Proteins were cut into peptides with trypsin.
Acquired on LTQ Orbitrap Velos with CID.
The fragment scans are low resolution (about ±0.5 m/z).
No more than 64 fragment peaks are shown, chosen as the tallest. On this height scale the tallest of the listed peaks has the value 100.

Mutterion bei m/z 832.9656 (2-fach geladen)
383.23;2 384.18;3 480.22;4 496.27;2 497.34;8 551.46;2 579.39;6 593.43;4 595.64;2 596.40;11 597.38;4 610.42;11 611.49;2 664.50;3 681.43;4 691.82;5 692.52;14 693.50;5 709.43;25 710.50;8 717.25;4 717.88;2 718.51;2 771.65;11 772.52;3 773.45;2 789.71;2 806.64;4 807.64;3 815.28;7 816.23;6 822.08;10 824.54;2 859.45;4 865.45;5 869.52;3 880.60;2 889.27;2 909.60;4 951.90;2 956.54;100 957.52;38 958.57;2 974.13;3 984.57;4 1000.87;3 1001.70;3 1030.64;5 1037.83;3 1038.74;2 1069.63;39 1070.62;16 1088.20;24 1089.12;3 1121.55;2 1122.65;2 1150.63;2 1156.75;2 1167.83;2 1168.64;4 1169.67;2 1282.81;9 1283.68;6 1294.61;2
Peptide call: IVAVNVLPSPEEIER
Estimated confidence: near certain
Error: +1.3 ppm
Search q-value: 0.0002
Stretches of unproven order: I1-V4, S9-R15
Peaks accounted for: y8 at 956.54 | y9 at 1069.63 | y8 iso1 at 957.52 | b7 at 709.43 | y9 iso1 at 1070.62 | b7-NH3 at 692.52 | b6 at 596.40 | y11 at 1282.81 | b5 at 497.34 | b7 iso1 at 710.50 | b6-NH3 at 579.39 | y11 iso1 at 1283.68 | b7-NH3 iso1 at 693.50 | y10 at 1168.64 | y7 at 859.45 | b5-NH3 at 480.22 | b8 at 806.64 | b6 iso1 at 597.38 | y10 iso1 at 1169.67 | y10-H2O at 1150.63